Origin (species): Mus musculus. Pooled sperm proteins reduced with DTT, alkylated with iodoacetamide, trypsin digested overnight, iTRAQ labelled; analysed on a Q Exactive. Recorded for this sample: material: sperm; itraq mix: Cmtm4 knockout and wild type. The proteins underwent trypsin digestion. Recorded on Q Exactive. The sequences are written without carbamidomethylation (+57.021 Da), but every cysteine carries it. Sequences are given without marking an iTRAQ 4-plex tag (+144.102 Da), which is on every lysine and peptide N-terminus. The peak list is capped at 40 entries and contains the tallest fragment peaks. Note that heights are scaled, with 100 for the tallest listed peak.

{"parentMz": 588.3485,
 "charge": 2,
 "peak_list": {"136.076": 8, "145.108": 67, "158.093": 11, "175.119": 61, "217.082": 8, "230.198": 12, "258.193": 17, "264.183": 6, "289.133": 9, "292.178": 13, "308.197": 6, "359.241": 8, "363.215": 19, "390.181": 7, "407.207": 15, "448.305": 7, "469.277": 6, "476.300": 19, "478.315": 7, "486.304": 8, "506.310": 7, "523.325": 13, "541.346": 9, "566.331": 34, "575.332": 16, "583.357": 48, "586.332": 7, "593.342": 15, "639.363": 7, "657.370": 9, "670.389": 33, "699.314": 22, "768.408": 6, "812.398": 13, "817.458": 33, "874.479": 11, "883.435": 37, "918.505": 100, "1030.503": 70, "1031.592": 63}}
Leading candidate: ITFSPPLTR
Assignment confidence: firm, 99%
Modified residues: only the fixed ones
Elemental formula: C52[13C]3H90N13[15N]O14
Calculated monoisotopic mass: 1174.6832 Da
Matched intensity: 57%
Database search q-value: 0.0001
Source protein: L-amino-acid oxidase (Il4i1, O09046)
Neutral mass: 1174.682 Da
Peak assignments: 918.505 y8 | 145.108 cleaved tag | 175.119 y1 | 583.357 y5 | 566.331 y5-NH3 | 817.458 y7 | 670.389 y6 | 258.193 b1 | 575.332 b4-H2O | 593.342 b4 | 230.198 a1 | 158.093 y1-NH3 | 359.241 b2 | 486.304 y4 | 506.310 b3 | 478.315 a3 | 469.277 y4-NH3 | 308.197 int PPL